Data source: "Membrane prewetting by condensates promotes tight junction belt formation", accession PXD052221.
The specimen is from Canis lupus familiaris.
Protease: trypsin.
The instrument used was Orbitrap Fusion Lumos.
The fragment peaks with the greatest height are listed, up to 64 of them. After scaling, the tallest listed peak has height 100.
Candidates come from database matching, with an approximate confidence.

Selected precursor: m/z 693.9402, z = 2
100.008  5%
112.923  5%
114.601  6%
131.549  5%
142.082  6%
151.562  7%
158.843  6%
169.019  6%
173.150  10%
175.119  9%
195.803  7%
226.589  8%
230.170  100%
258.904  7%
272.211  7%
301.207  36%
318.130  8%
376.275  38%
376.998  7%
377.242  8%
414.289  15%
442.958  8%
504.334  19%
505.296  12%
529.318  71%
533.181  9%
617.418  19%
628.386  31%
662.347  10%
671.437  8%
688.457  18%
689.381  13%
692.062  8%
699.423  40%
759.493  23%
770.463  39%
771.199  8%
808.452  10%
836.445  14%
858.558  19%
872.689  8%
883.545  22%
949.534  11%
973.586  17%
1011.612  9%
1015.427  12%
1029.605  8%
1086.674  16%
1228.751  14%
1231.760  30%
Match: [TMT6plex]-ALDVAALQK[TMT6plex], 99%
Modified residues: a TMT 6/10/11-plex tag on the N-terminus and a TMT 6/10/11-plex tag on K9 | Elemental formula: C57[13C]8H113N13[15N]2O17 | Theoretical neutral mass: 1385.8648 Da | Error: +0.8 ppm | Matched intensity: 64% | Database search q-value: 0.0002 | From protein: Transmembrane protein 214 (TMEM214, A0A8C0MD42) | Position in protein: 115-123 | Order taken from the database: none
Peaks accounted for:
* 230.17 = whole tag
* 529.32 = b3
* 699.42 = b5
* 770.46 = b6
* 376.28 = y1
* 301.21 = b1
* 628.39 = b4
* 759.49 = y5
* 883.55 = b7
* 858.56 = y6
* 504.33 = y2
* 617.42 = y3
* 688.46 = y4
* 973.59 = y7
* 1086.67 = y8
* 414.29 = b2
* 1011.61 = b8